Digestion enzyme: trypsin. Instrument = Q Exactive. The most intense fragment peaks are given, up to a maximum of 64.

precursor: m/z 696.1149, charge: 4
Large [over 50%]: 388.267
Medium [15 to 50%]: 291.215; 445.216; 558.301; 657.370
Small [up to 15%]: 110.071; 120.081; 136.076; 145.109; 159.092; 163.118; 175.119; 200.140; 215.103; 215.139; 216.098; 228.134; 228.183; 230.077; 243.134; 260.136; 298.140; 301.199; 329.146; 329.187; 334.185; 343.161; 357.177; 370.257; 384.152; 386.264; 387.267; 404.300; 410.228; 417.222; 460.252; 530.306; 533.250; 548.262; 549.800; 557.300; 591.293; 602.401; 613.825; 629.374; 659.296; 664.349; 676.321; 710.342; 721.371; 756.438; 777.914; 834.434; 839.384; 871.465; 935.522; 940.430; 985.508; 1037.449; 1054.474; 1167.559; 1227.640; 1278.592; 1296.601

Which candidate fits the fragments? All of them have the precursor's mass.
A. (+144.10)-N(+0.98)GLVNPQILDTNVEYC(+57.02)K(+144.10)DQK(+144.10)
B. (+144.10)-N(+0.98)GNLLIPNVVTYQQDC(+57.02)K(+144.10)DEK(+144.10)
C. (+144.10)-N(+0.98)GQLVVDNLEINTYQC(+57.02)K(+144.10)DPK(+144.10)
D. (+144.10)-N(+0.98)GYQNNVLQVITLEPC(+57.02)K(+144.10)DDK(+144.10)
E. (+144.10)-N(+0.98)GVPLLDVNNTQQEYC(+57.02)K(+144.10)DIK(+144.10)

Choice C, (+144.10)-N(+0.98)GQLVVDNLEINTYQC(+57.02)K(+144.10)DPK(+144.10). The number of matched b and y ions is 2 for A, 3 for B, 15 for C, 2 for D and 3 for E.

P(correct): 99%
Peaks accounted for:
- Imm-Y, 136.076
- intact tag, 145.109
- int(NL-CO), 200.140
- int(VD), 215.103
- int(LE-CO), 215.139
- int(NT), 216.098
- int(NL), 228.134
- int(DN), 230.077
- int(LE), 243.134
- b_1+, 260.136
- y_1+, 291.215
- int(VDN), 329.146
- int(DNL), 343.161
- int(NLE), 357.177
- y_2-H2O+, 370.257
- y_2+, 388.267
- a_3+, 417.222
- b_3+, 445.216
- a_4+, 530.306
- int(C(+57.02)K(+144.10)D), 548.262
- b_4+, 558.301
- y_7++, 613.825
- a_5+, 629.374
- b_5+, 657.370
- y_8++, 664.349
- int(QC(+57.02)K(+144.10)D), 676.321
- y_9++, 721.371
- b_6+, 756.438
- y_10++, 777.914
- b_7+, 871.465
- y_5+, 935.522
- b_8+, 985.508
- b_10+, 1227.640